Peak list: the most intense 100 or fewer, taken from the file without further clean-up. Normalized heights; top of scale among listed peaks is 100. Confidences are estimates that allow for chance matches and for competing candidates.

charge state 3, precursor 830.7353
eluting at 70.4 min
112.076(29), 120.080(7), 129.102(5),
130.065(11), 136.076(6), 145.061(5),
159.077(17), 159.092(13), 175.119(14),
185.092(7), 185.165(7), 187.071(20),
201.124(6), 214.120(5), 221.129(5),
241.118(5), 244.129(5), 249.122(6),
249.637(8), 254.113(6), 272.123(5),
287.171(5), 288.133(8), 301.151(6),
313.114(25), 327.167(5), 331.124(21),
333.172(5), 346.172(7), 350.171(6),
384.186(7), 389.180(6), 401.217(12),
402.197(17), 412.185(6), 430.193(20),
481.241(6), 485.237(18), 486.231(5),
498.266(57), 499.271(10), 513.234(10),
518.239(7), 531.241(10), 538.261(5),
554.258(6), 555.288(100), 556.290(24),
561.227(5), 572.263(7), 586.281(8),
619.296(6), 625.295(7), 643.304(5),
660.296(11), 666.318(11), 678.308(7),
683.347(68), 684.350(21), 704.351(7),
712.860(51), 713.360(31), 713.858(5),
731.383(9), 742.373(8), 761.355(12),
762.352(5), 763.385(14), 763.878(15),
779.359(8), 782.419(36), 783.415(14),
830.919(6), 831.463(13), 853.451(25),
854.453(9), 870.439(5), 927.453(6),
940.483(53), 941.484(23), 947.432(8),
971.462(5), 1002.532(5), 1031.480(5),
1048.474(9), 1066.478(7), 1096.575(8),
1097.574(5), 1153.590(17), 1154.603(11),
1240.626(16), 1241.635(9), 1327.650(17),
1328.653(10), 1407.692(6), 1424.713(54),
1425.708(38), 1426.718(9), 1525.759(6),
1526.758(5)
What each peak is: 175.119 (y1 +R), 401.217 (y3 +PE), 498.266 (y4 +P), 249.637 (y4++), 555.288 (y5 +G), 683.347 (y6 +Q), 782.419 (y7 +V), 853.451 (y8 +A), 940.483 (y9 +S), 1096.575 (y10 +K[Formyl]), 1153.590 (y11 +G), 1240.626 (y12 +S), 1327.650 (y13 +S), 1424.713 (y14 +P), 712.860 (y14++), 1525.759 (y15 +T), 763.385 (y15++), 187.071 (b2 +DA), 331.124 (b4 +SG), 430.193 (b5 +V), 531.241 (b6 +T), 678.308 (b7 +F), 779.359 (b8 +T), 1066.478 (b10 +WT), 384.186 (y3-NH3), 481.241 (y4-NH3), 538.261 (y5-NH3), 666.318 (y6-NH3), 333.172 (y6-H2O++), 1407.692 (y14-NH3), 704.351 (y14-NH3++), 313.114 (b4-H2O), 412.185 (b5-H2O), 513.234 (b6-H2O), 660.296 (b7-H2O), 947.432 (b9-H2O), 1048.474 (b10-H2O), 159.077 (a2), 402.197 (a5), 145.061 (SG internal), 185.092 (PS internal), 201.124 (VT internal), 214.120 (GK[Formyl] internal), 221.129 (TF-CO internal), 244.129 (K[Formyl]S internal), 249.122 (TF internal), 254.113 (PSS-H2O internal), 272.123 (PSS internal), 288.133 (TW internal), 301.151 (SGK[Formyl] internal), 350.171 (TFT internal), 389.180 (TWT internal), 485.237 (PSSGK[Formyl] internal), 486.231 (TWTP internal), 572.263 (PSSGK[Formyl]S internal), 120.080 (imm F), 159.092 (imm W), 499.271 (y4 iso1), 556.290 (y5 iso1), 684.350 (y6 iso1), 713.360 (y14++ iso1), 713.858 (y14++ iso2), 783.415 (y7 iso1), 854.453 (y8 iso1), 941.484 (y9 iso1), 1097.574 (y10 iso1), 1154.603 (y11 iso1), 1241.635 (y12 iso1), 1328.653 (y13 iso1), 1425.708 (y14 iso1), 1426.718 (y14 iso2), 1526.758 (y15 iso1)
Proposed peptides:
- DASGVTFTWTPSSGK[Formyl]SAVQGPPER (90%)
PTMs: formylation on K15 | Calculated monoisotopic mass: 2489.1823 Da | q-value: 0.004 | Protein match: Immunoglobulin heavy constant alpha 1 (IGHA1, P01876) | Protein positions: 154-177 | Species: Homo sapiens | Measured neutral mass: 2489.184 Da

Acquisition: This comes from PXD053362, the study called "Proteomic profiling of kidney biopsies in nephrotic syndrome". organism=Homo sapiens. Experimental condition: material: laser-microdissected kidney biopsy tissue (FFPE); clinical group: idiopathic nephrotic syndrome. Enzymatic digestion was performed using trypsin. MS/MS on Orbitrap Exploris 480, fragmentation by HCD.